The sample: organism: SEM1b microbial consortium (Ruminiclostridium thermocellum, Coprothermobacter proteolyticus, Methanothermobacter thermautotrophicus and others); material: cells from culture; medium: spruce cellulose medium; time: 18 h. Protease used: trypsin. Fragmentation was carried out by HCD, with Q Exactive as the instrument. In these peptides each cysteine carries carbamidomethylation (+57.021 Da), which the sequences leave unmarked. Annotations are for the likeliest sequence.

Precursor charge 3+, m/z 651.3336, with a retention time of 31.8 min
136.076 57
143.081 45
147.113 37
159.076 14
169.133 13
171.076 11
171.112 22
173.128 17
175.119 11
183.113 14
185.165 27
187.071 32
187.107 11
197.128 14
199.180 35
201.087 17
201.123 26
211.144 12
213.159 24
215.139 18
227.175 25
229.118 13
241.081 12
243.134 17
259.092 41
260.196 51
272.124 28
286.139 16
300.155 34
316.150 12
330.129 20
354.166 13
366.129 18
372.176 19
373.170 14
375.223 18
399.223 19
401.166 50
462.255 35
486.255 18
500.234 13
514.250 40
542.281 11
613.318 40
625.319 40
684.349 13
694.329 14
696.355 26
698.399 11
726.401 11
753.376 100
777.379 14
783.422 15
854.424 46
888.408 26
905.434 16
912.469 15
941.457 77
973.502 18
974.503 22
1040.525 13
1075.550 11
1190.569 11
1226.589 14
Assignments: 147.113 [y1 +K], 260.196 [y2 +L], 375.223 [y3 +D], 462.255 [y4 +S], 625.319 [y5 +Y], 696.355 [y6 +A], 753.376 [y7 +G], 854.424 [y8 +T], 941.457 [y9 +S], 1040.525 [y10 +V], 1226.589 [y12 +GE], 143.081 [b2 +AA], 272.124 [b3 +E], 401.166 [b4 +E], 514.250 [b5 +I], 613.318 [b6 +V], 726.401 [b7 +L], 783.422 [b8 +G], 912.469 [b9 +E], 373.170 [a4], 486.255 [a5], 159.076 [TG internal], 171.112 [LG internal], 185.165 [IV-28 internal], 187.071 [GE internal], 187.107 [VS internal], 201.087 [AE internal], 201.123 [EV-28 internal], 213.159 [IV internal], 215.139 [EI-28 internal], 229.118 [EV internal], 241.081 [EE-18 internal], 243.134 [EI internal], 259.092 [EE internal], 286.139 [GEV internal], 300.155 [LGE internal], 316.150 [EVS internal], 330.129 [AEE internal], 354.166 [EEI-18 internal], 366.129 [YSD internal], 372.176 [EEI internal], 399.223 [VLGE internal], 136.076 [imm. Y]
Candidate peptides:
1. AAEEIVLGEVSTGAYSDLK (0.70)
2. AAEELVLGEVSTGAYSDLK (0.30)